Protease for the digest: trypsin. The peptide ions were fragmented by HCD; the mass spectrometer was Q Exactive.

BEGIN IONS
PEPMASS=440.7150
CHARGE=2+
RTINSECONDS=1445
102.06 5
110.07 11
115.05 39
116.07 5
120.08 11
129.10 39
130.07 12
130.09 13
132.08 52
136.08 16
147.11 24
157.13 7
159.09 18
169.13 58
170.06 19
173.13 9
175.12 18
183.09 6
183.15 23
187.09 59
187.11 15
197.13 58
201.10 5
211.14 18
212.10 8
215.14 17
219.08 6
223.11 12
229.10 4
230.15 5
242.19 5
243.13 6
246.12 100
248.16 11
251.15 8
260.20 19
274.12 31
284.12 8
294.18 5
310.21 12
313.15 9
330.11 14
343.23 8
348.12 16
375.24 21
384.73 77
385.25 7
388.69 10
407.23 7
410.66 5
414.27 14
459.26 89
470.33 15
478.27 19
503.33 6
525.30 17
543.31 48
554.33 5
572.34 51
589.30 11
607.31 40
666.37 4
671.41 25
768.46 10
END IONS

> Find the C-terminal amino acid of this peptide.
K = lysine.

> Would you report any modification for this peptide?
Yes, it bears oxidation on M5.

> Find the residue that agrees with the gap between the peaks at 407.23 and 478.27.
Spacing 71.04 -> alanine (A), residue mass 71.04.

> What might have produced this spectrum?
SWEAM(ox)LK (confidence 0.99)

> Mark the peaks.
[(102.06, "imm(E)"), (129.10, "y1-H2O"), (130.09, "y1-NH3"), (147.11, "y1"), (159.09, "imm(W)"), (242.19, "y2-H2O"), (246.12, "a2"), (260.20, "y2"), (274.12, "b2"), (330.11, "int(EAM(ox)-H2O)"), (343.23, "y3-CH4SO"), (348.12, "int(EAM(ox))"), (388.69, "y6-NH3++"), (407.23, "y3"), (414.27, "y4-CH4SO"), (478.27, "y4"), (543.31, "y5-CH4SO"), (589.30, "y5-H2O"), (607.31, "y5")]
Likely co-fragmented peptide: IPVIPNTK [z=2] - b2 211.14, y2 248.16, b3 310.21, y4 459.26, y5 572.34, y6 671.41, y7 768.46